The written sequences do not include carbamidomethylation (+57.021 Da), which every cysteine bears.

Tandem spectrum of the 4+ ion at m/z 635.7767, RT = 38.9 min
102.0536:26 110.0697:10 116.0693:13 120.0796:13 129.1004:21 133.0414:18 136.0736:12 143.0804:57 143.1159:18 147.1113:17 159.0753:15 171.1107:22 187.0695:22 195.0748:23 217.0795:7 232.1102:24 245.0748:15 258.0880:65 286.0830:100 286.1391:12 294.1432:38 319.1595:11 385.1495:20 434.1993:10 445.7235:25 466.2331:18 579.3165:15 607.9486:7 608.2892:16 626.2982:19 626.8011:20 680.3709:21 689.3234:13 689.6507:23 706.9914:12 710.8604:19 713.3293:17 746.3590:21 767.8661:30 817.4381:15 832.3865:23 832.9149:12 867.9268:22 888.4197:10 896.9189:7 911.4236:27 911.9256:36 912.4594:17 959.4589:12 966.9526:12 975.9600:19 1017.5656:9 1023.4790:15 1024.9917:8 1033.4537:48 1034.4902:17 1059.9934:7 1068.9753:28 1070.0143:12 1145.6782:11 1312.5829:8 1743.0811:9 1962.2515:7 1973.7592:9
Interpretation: (carb)-TCVADESAENCDKSLHTLFGDK [very high]
Modifications: carbamylation on the N-terminus
Monoisotopic mass: 2539.0955 Da
Mass error: -7.0 ppm
From protein: Albumin (ALB, P02768)
Taxon: Homo sapiens
Measured neutral mass: 2539.078 Da
Explained peaks: 102.0536 (Imm-E), 110.0697 (Imm-H), 120.0796 (Imm-F), 129.1004 (y1-H2O), 133.0414 (Imm-C(cam)), 147.1113 (y1), 286.1391 (internal VAD), 319.1595 (y3), 466.2331 (y4), 579.3165 (y5), 607.9486 (y16 3+), 680.3709 (y6), 710.8604 (y12 2+), 767.8661 (y13 2+), 832.3865 (y14 2+), 867.9268 (y15 2+), 911.4236 (y16 2+), 911.9256 (y16 2+ isotope), 966.9526 (y17-H2O 2+), 975.9600 (y17 2+), 1033.4537 (y18 2+), 1059.9934 (y19-H2O 2+), 1068.9753 (y19 2+)

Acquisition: Organism of origin: Homo sapiens. Proteolysis was carried out with trypsin. Ions fragmented via HCD.